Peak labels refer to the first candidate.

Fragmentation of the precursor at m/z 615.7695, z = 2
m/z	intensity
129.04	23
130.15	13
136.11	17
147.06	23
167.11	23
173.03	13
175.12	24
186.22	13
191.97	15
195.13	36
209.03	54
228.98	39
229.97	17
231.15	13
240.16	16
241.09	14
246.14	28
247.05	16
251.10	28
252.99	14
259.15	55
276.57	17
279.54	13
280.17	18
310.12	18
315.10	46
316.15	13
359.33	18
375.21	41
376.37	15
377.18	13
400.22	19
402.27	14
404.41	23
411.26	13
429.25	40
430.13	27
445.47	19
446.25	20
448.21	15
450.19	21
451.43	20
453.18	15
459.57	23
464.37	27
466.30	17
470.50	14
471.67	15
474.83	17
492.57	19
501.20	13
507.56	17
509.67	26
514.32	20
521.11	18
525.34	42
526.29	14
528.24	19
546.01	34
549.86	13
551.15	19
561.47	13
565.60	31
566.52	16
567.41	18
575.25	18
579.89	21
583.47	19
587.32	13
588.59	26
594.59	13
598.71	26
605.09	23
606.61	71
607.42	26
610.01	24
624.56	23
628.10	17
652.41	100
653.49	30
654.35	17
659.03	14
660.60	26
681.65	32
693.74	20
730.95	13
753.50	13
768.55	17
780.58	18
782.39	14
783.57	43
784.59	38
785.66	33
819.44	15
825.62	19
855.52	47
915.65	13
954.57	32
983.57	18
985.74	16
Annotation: precursor-H2O 2+ at 606.61, b2-H2O at 259.15, y4 at 525.34, y9 at 954.57, y6 at 681.65, y5 at 624.56, y1 at 147.06, y8 at 825.62, y2 at 310.12, y7 at 768.55, immonium Y at 136.11, y4 M+1 at 526.29, y3 at 411.26
Best candidate: EM[+15.9949]EGSGVNTYK
Confidence in the match: 99%
Close rivals: -
Formula: C50H79N13O21S | Mass error: +0.8 ppm | Explained intensity: 16% | Source protein: Catalase (katA, A0A1S1NVM4) | Taxon: Methylorubrum extorquens | Residues whose order the peaks leave open: E1-M2

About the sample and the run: Organism of origin: Methylorubrum extorquens PA1. Sample details: strain: PA1; material: bacterial cells. Proteins were digested with trypsin. Instrument used: Orbitrap Fusion. Fragmentation used: HCD. Fragment tolerance: 0.5 m/z.